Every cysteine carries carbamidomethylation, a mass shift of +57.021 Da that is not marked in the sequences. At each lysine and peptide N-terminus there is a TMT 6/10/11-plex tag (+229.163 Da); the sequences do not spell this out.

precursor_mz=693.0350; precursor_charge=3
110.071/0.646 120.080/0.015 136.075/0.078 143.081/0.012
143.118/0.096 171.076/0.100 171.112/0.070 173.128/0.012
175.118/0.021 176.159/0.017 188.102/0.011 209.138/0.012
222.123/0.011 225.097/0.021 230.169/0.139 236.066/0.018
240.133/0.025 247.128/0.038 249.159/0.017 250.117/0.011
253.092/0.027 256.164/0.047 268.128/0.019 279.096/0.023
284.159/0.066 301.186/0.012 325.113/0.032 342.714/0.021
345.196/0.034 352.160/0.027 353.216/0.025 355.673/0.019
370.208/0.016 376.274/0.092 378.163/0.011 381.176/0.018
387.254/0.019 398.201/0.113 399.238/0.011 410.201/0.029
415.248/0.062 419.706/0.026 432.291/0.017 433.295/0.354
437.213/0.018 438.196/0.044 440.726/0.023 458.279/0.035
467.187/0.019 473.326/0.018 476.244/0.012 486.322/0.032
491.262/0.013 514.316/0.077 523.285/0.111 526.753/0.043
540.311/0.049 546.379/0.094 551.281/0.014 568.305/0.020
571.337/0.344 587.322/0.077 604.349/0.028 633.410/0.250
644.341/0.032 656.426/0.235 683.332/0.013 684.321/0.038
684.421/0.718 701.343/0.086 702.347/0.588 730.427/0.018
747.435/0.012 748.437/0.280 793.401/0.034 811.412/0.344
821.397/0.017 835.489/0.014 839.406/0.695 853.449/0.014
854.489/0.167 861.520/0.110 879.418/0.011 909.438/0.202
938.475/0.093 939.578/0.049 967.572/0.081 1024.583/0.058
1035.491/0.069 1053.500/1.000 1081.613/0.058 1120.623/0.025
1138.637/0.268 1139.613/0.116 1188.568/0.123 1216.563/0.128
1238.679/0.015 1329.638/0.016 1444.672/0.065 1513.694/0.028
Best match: DIEDHVDYLN[Deamidated]SLGK
Conf.: very strong, 99%
Lower-ranked matches: none in contention
Modified residues: deamidation on N10; Calculated monoisotopic mass: 2076.0781 Da; Error: +2.4 ppm; Intensity explained: 61%; Backbone bonds with an ion: 13 of 13; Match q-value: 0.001; Order not fixed by the main ion series: none
Peak identities: 110.071 -> Imm-H, 136.075 -> Imm-Y, 143.118 -> int(LG-CO), 171.112 -> int(LG), 225.097 -> int(DH-CO), 230.169 -> whole tag, 253.092 -> int(DH), 279.096 -> int(DY), 345.196 -> b1+, 352.160 -> int(DHV), 376.274 -> y1+, 378.163 -> int(VDY), 433.295 -> y2+, 458.279 -> b2+, 467.187 -> int(DHVD), 546.379 -> y3+, 587.322 -> b3+, 633.410 -> y4+, 702.347 -> b4+, 730.427 -> y5-H2O+, 748.437 -> y5+, 811.412 -> a5+, 821.397 -> b5-H2O+, 839.406 -> b5+, 861.520 -> y6+, 938.475 -> b6+, 1024.583 -> y7+, 1035.491 -> b7-H2O+, 1053.500 -> b7+, 1139.613 -> y8+, 1188.568 -> a8+, 1216.563 -> b8+, 1238.679 -> y9+, 1329.638 -> b9+, 1444.672 -> b10+, 1513.694 -> b11-H2O+

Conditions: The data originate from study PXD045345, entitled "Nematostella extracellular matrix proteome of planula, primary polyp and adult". Source organism: Nematostella vectensis. The protein sample was treated with trypsin for digestion. Spectra were acquired on Q Exactive.